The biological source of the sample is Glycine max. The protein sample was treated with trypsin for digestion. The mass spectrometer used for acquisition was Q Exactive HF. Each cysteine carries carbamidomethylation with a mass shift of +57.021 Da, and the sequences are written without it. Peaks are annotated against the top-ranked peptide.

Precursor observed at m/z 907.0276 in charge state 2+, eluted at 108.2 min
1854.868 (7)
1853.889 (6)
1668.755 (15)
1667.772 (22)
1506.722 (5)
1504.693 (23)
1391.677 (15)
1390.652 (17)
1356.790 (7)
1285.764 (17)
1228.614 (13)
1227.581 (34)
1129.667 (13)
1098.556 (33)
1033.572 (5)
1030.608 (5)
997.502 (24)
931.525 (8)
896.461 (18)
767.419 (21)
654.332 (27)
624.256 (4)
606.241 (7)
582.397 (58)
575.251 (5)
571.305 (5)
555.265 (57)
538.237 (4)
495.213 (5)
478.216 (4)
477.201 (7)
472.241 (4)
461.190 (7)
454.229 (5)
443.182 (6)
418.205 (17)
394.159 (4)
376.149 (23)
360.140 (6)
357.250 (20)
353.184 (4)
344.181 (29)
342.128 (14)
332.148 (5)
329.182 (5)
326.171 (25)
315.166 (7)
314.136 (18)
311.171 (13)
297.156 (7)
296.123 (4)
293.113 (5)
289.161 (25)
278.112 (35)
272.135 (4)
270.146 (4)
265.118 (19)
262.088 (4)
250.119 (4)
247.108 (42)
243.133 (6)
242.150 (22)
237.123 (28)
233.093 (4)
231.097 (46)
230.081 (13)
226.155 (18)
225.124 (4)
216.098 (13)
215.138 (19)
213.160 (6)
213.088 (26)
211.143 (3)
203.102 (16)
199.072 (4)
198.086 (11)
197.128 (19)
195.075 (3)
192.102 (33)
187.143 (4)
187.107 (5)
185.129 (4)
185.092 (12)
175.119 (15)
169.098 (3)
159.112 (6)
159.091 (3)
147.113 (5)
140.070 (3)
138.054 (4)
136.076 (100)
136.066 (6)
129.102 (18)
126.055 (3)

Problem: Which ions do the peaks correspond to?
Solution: y5 at 582.397; b3 at 344.181; b3-H2O at 326.171; y3 at 357.250; b2-H2O at 197.128; b2 at 215.138; y1-H2O at 129.102; y10 at 1129.667; y8 at 931.525; y13 at 1356.790; y1 at 147.113; a2 at 187.143

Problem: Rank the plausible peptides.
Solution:
#1 ITEIAGVVVSFDPKPIK: confident
Another precursor seems to contribute: YTETEIQSVYNYETTELVHENR, charge 3, m/z 906.75; its peaks: y1 at 175.119; b2 at 265.118; y2 at 289.161; b3 at 394.159; y3 at 418.205; y4 at 555.265; b5 at 624.256; y5 at 654.332; y6 at 767.419; y7 at 896.461; y8 at 997.502; y9 at 1098.556; y11 at 1390.652; y13 at 1667.772